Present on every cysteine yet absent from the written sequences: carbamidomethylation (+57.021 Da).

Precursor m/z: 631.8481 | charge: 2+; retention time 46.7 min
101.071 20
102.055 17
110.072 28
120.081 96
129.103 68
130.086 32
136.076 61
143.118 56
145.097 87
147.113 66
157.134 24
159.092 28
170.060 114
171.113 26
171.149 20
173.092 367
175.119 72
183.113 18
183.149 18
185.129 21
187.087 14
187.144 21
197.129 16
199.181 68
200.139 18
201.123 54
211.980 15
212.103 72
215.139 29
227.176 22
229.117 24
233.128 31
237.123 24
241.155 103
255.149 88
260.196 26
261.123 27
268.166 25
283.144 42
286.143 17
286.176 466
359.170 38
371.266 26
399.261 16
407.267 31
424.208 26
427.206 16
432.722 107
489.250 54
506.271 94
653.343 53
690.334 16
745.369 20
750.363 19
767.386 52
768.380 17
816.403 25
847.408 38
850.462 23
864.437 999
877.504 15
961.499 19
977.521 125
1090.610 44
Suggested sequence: TAIIPNFPYAR (99%)
Modifications: none | Elemental formula: C60H91N15O15 | Theoretical neutral mass: 1261.6819 Da | Precursor mass error: -0.2 ppm | Share of listed intensity explained: 73% | Protein: Ribose-phosphate pyrophosphokinase 3 (PRS3, P38689) | Termini: one end was not made by the enzyme
Peak labels:
mz,ion
175.119,y1
506.271,y4
653.343,y5
767.386,y6
864.437,y7
432.722,y7(2+)
977.521,y8
1090.610,y9
173.092,b2
286.176,b3
399.261,b4
489.250,y4-NH3
750.363,y6-NH3
847.408,y7-NH3
424.208,y7-NH3(2+)
268.166,b3-H2O
145.097,a2
371.266,a4
157.134,int. AI-CO
185.129,int. AI
199.181,int. II-CO
212.103,int. PN
227.176,int. II
233.128,int. PY-CO
261.123,int. PY
359.170,int. PNF
120.081,imm(F)
136.076,imm(Y)

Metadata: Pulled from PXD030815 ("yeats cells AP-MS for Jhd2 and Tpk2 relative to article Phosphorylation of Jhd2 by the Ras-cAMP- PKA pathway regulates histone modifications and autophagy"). The sample material stems from Saccharomyces cerevisiae. Conditions of this sample: material: affinity-purified protein complexes from cell lysate; medium: YPD rich medium; time: grown to OD600 1.0; extract: anti-FLAG or IgG bead affinity purification, on-bead trypsin digest. The protease used was trypsin. Recorded with HCD fragmentation (instrument: Q Exactive HF).